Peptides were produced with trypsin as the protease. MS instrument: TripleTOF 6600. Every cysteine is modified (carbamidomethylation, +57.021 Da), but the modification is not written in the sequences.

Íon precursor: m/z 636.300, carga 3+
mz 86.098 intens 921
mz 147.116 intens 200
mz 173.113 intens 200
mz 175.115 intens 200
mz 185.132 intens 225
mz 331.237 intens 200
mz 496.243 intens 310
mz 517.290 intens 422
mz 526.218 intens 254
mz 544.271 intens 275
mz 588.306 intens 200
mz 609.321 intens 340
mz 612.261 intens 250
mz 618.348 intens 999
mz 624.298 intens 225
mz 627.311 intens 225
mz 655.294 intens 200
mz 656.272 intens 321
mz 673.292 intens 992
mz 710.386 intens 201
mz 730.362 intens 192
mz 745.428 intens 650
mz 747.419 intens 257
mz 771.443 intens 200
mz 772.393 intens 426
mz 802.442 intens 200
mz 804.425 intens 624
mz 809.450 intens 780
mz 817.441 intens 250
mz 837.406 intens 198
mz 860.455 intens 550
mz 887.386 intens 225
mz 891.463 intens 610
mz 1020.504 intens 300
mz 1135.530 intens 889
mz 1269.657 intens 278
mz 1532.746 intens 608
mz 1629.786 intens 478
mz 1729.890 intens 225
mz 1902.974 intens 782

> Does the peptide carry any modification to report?
No, none to report.

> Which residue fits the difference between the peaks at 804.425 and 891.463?
The gap equals 87.038 and corresponds to serine (S), which has a residue mass of 87.032.

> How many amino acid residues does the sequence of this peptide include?
A total of 17 residues.

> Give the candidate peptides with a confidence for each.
{"QFPGNEVDESWTDALAK": "almost certain"}

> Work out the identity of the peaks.
y6	618.348
b6	673.292
imm L/I	86.098
y10	1135.530
y7	804.425
y8	891.463
y5	517.290
b6-NH3	656.272
y9	1020.504
internal PGNEVD	612.261
b8	887.386
y3	331.237
b6-H2O	655.294

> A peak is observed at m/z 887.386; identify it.
At m/z 887.386: b8, corresponding to the first 8 residues (QFPGNEVD), charge 1+.

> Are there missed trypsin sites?
None present.